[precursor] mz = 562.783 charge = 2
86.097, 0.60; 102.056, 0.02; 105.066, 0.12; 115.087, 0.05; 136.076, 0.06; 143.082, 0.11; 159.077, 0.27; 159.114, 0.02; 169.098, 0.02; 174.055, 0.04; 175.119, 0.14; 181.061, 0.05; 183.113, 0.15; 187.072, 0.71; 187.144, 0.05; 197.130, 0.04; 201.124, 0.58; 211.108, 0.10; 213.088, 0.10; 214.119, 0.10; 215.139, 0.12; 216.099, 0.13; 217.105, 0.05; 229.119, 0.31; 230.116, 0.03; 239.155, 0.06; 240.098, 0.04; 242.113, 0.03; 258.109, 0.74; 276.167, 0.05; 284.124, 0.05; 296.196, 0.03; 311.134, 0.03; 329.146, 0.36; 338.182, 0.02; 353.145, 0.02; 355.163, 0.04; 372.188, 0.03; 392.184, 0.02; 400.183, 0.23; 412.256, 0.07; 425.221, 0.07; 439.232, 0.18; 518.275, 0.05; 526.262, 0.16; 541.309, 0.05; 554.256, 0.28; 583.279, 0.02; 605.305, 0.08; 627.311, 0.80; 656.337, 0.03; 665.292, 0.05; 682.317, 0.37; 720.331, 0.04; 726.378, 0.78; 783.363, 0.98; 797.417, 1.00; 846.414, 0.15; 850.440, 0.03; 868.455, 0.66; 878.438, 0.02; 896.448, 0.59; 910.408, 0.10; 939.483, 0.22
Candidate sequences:
1) EVITQDYTR (confident, 99%)
Theoretical neutral mass: 1123.5510 Da
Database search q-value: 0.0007
From protein: Nuclear receptor corepressor 2 (NCOR2, Q9Y618)
Location: 2138-2146
Protein's organism: Homo sapiens
Ion assignments: y1 (175.119), y2 (276.167), y3 (439.232), y4 (554.256), y5 (682.317), y6 (783.363), y6²⁺ (392.184), y7 (896.448), b2 (229.119), y5-NH3 (665.292), y7-H2O (878.438), b2-H2O (211.108), a1 (102.056), a2 (201.124), imm. L/I (86.097), imm. Y (136.076)
Probable second peptide in the scan: DAAAAVTTSYR (2+), giving b2 (187.072), b3 (258.109), b4 (329.146), y2 (338.182), b5 (400.183), y4 (526.262), y5 (627.311), y6 (726.378), y7 (797.417), y8 (868.455)

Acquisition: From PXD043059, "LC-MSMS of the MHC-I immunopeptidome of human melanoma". Sample origin: Homo sapiens. Digestion: none; peptides measured without protease treatment. Instrument of acquisition: orbitrap.